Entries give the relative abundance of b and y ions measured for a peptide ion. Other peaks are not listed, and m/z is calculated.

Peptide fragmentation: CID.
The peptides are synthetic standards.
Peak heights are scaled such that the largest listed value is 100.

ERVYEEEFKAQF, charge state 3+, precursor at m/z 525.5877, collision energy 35
[935.411,2%] (b_7)
[898.430,1%] (y_7)
[806.368,5%] (b_6)
[769.388,5%] (y_6)
[723.357,1%] (y_11++)
[705.338,100%] (b_11++)
[677.325,4%] (b_5)
[641.309,11%] (b_10++)
[640.345,13%] (y_5)
[548.283,2%] (b_4)
[541.743,3%] (b_8++)
[514.240,22%] (y_8++)
[493.277,8%] (y_4)
[468.209,26%] (b_7++)
[449.719,7%] (y_7++)
[403.688,8%] (b_6++)
[385.219,4%] (b_3)
[365.182,2%] (y_3)
[339.166,2%] (b_5++)
[320.676,2%] (y_5++)
[294.145,2%] (y_2)
[166.086,10%] (y_1)

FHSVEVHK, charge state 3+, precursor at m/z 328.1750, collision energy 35
[600.278,29%] (b_5)
[512.283,20%] (y_4)
[471.235,9%] (b_4)
[418.225,83%] (y_7++)
[383.240,35%] (y_3)
[372.167,6%] (b_3)
[350.177,14%] (b_6++)
[349.695,58%] (y_6++)
[306.179,5%] (y_5++)
[300.642,12%] (b_5++)
[285.135,48%] (b_2)
[284.172,25%] (y_2)
[256.645,12%] (y_4++)
[236.121,100%] (b_4++)
[192.124,55%] (y_3++)
[186.587,8%] (b_3++)
[147.113,11%] (y_1)
[143.071,3%] (b_2++)

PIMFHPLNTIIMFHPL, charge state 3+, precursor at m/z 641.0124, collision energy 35
[1555.816,1%] (b_13)
[1295.718,2%] (y_11)
[1164.623,7%] (b_10)
[1085.581,9%] (y_9)
[1051.539,10%] (b_9)
[971.538,4%] (y_8)
[950.492,4%] (b_8)
[912.489,23%] (y_15++)
[895.468,3%] (b_15++)
[870.491,10%] (y_7)
[855.947,71%] (y_14++)
[846.941,20%] (b_14++)
[836.449,6%] (b_7)
[790.426,14%] (y_13++)
[778.412,7%] (b_13++)
[757.407,100%] (y_6)
[723.365,6%] (b_6)
[716.892,7%] (y_12++)
[704.878,4%] (b_12++)
[648.363,5%] (y_11++)
[644.323,2%] (y_5)
[626.312,86%] (b_5)
[599.836,15%] (y_10++)
[582.815,45%] (b_10++)
[543.294,3%] (y_9++)
[526.273,51%] (b_9++)
[513.282,21%] (y_4)
[489.253,4%] (b_4)
[486.273,3%] (y_8++)
[475.749,7%] (b_8++)
[435.749,2%] (y_7++)
[418.728,12%] (b_7++)
[379.207,3%] (y_6++)
[366.214,3%] (y_3)
[362.186,2%] (b_6++)
[342.185,2%] (b_3)
[322.665,1%] (y_5++)
[229.155,9%] (y_2)
[211.144,5%] (b_2)
[183.610,3%] (y_3++)

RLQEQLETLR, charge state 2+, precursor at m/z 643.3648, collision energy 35
[1129.621,37%] (y_9)
[1111.611,53%] (b_9)
[1016.537,23%] (y_8)
[998.527,39%] (b_8)
[897.479,100%] (b_7)
[888.479,16%] (y_7)
[768.436,33%] (b_6)
[759.436,41%] (y_6)
[655.352,27%] (b_5)
[631.377,11%] (y_5)
[565.314,2%] (y_9++)
[556.309,2%] (b_9++)
[527.294,50%] (b_4)
[518.293,9%] (y_4)
[508.772,1%] (y_8++)
[499.767,21%] (b_8++)
[449.243,1%] (b_7++)
[398.251,11%] (b_3)
[389.251,60%] (y_3)
[384.722,2%] (b_6++)
[380.222,2%] (y_6++)
[328.180,2%] (b_5++)
[288.203,5%] (y_2)
[270.192,5%] (b_2)

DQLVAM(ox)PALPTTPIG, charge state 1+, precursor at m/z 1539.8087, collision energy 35
[1464.777,13%] (b_14)
[1424.782,1%] (y_14)
[1296.723,2%] (y_13)
[1254.640,44%] (b_12)
[1183.639,2%] (y_12)
[1153.592,6%] (b_11)
[1084.571,7%] (y_11)
[1013.534,8%] (y_10)
[955.492,100%] (b_9)
[866.498,43%] (y_9)
[842.408,4%] (b_8)
[698.408,7%] (y_7)
[674.318,2%] (b_6)
[585.324,15%] (y_6)

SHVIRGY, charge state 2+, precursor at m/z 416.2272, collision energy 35
[650.373,2%] (b_6)
[607.356,100%] (y_5)
[508.288,48%] (y_4)
[437.251,2%] (b_4)
[395.204,7%] (y_3)
[372.711,27%] (y_6++)
[325.690,8%] (b_6++)
[324.167,30%] (b_3)
[297.180,5%] (b_5++)
[225.098,70%] (b_2)
[182.081,4%] (y_1)

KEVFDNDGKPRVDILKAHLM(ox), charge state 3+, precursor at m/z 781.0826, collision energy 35
[1308.746,3%] (y_11)
[1107.073,41%] (y_19++)
[1088.597,10%] (b_19++)
[1055.592,3%] (y_9)
[1042.552,65%] (y_18++)
[1033.495,22%] (b_9)
[1032.055,29%] (b_18++)
[993.017,51%] (y_17++)
[963.526,11%] (b_17++)
[956.523,3%] (y_8)
[928.007,13%] (b_16++)
[919.483,30%] (y_16++)
[905.400,3%] (b_8)
[863.960,11%] (b_15++)
[861.970,51%] (y_15++)
[848.378,32%] (b_7)
[841.496,19%] (y_7)
[807.418,3%] (b_14++)
[804.948,6%] (y_14++)
[750.876,24%] (b_13++)
[747.435,100%] (y_13++)
[733.352,6%] (b_6)
[728.412,5%] (y_6)
[718.924,6%] (y_12++)
[693.362,5%] (b_12++)
[654.876,32%] (y_11++)
[643.828,5%] (b_11++)
[619.309,19%] (b_5)
[615.328,5%] (y_5)
[606.350,2%] (y_10++)
[504.282,5%] (b_4)
[487.233,10%] (y_4)
[416.196,6%] (y_3)
[357.213,5%] (b_3)
[279.137,6%] (y_2)
[258.145,3%] (b_2)

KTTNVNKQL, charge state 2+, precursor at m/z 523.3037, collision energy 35
[917.505,13%] (y_8)
[816.457,6%] (y_7)
[786.447,100%] (b_7)
[715.410,4%] (y_6)
[658.352,11%] (b_6)
[601.367,3%] (y_5)
[544.309,11%] (b_5)
[502.298,6%] (y_4)
[459.256,7%] (y_8++)
[457.756,66%] (b_8++)
[408.732,1%] (y_7++)
[393.727,8%] (b_7++)
[388.255,8%] (y_3)
[260.160,14%] (y_2)
[230.150,1%] (b_2)

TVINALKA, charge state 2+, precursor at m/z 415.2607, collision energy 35
[740.466,8%] (b_7)
[629.398,100%] (y_6)
[612.372,17%] (b_6)
[516.314,13%] (y_5)
[499.287,4%] (b_5)
[402.271,2%] (y_4)
[370.737,44%] (b_7++)
[364.737,2%] (y_7++)
[331.234,5%] (y_3)
[315.203,8%] (y_6++)
[314.207,8%] (b_3)
[258.661,3%] (y_5++)
[218.150,6%] (y_2)
[201.123,42%] (b_2)

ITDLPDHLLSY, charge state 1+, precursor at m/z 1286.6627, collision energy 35
[1173.579,3%] (y_10)
[1105.589,59%] (b_10)
[1072.531,8%] (y_9)
[1018.557,100%] (b_9)
[957.504,66%] (y_8)
[905.473,98%] (b_8)
[844.420,46%] (y_7)
[792.389,39%] (b_7)
[747.367,2%] (y_6)
[632.340,17%] (y_5)

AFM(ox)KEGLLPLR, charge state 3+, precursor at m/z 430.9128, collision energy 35
[906.475,5%] (b_8)
[793.391,17%] (b_7)
[680.307,1%] (b_6)
[623.286,1%] (b_5)
[611.424,2%] (y_5)
[610.347,7%] (y_10++)
[536.813,58%] (y_9++)
[498.340,15%] (y_4)
[494.243,1%] (b_4)
[463.295,9%] (y_8++)
[453.741,27%] (b_8++)
[399.248,1%] (y_7++)
[397.199,7%] (b_7++)
[385.256,100%] (y_3)
[366.148,3%] (b_3)
[288.203,4%] (y_2)
[249.674,8%] (y_4++)
[219.113,7%] (b_2)
[193.132,13%] (y_3++)
[175.119,1%] (y_1)

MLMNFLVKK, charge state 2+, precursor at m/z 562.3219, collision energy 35
[992.596,15%] (y_8)
[977.531,3%] (b_8)
[879.512,100%] (y_7)
[849.436,7%] (b_7)
[750.368,5%] (b_6)
[748.472,31%] (y_6)
[637.284,3%] (b_5)
[634.429,12%] (y_5)
[496.802,32%] (y_8++)
[490.215,3%] (b_4)
[489.269,2%] (b_8++)
[487.360,8%] (y_4)
[440.260,32%] (y_7++)
[376.172,5%] (b_3)
[374.276,9%] (y_3)
[275.208,8%] (y_2)
[245.132,20%] (b_2)

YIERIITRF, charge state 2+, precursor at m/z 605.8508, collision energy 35
[1045.615,13%] (b_8)
[934.547,35%] (y_7)
[889.514,13%] (b_7)
[805.504,43%] (y_6)
[788.466,48%] (b_6)
[675.382,9%] (b_5)
[649.403,30%] (y_5)
[562.298,26%] (b_4)
[536.319,17%] (y_4)
[524.319,65%] (y_8++)
[523.311,100%] (b_8++)
[467.777,13%] (y_7++)
[423.235,26%] (y_3)
[406.197,13%] (b_3)
[403.256,52%] (y_6++)
[394.737,13%] (b_6++)
[322.187,17%] (y_2)
[277.155,13%] (b_2)
[268.663,57%] (y_4++)

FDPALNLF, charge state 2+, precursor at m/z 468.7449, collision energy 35
[789.414,2%] (y_7)
[771.404,100%] (b_7)
[674.387,2%] (y_6)
[658.320,24%] (b_6)
[431.193,2%] (b_4)
[279.170,21%] (y_2)
[263.103,12%] (b_2)
[166.086,53%] (y_1)